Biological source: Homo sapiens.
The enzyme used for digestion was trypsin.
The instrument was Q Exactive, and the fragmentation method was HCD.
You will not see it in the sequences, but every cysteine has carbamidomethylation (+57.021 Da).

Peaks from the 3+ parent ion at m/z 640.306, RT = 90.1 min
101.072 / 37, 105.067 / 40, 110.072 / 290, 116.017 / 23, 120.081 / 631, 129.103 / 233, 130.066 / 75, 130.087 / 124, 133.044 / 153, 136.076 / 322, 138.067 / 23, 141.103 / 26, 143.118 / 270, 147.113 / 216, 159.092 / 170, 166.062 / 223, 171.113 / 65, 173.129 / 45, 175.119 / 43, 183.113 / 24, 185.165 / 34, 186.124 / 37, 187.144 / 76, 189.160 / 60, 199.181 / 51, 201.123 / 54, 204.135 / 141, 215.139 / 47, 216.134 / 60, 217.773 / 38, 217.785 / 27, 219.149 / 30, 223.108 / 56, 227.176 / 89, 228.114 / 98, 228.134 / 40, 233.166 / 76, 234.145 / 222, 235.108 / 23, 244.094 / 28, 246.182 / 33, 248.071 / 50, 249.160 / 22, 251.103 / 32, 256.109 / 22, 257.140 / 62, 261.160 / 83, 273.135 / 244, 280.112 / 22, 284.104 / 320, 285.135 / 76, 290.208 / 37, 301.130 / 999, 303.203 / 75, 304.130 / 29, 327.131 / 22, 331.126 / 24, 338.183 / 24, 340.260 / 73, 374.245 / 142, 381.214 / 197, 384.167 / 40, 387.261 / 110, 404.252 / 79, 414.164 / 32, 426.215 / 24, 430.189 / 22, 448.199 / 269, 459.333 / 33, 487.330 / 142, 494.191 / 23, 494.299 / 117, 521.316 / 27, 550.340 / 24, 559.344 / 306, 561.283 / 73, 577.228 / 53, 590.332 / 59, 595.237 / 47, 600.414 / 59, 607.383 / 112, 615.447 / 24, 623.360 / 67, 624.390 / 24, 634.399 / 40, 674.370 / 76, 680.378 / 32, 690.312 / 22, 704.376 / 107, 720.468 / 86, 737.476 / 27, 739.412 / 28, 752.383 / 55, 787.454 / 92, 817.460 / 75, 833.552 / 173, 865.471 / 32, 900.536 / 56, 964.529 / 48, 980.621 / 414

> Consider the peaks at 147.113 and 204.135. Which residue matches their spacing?
The spacing comes out at 57.022. That corresponds to glycine (G), residue mass 57.021.

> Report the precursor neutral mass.
1917.896 Da; that is (m/z − 1.00728) times 3.

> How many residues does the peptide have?
It contains 16 residues.

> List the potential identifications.
1) YSDQTISCFLNWTVGK	99%

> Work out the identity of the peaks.
120.08 imm. F
136.08 imm. Y
129.10 y1-H2O
147.11 y1
159.09 imm. W
133.04 imm. C(cam)
204.14 y2
130.09 y1-NH3
704.38 y6
404.25 y4
303.20 y3
817.46 y7
590.33 y5
223.11 a2
577.23 b5-H2O
964.53 y8
595.24 b5
186.12 y2-H2O
101.07 imm. Q
251.10 b2
331.13 internal-SDQ
494.19 b4
690.31 b6-H2O
Apparently also in the isolation window: YHFLILLFSK, 2+, precursor 640.87. Ions: y2 234.15, b2 301.13, y3 381.21, b3 448.20, y4 494.30, b4 561.28, y5 607.38, b5 674.37, y6 720.47, b6 787.45, y7 833.55, b7 900.54, y8 980.62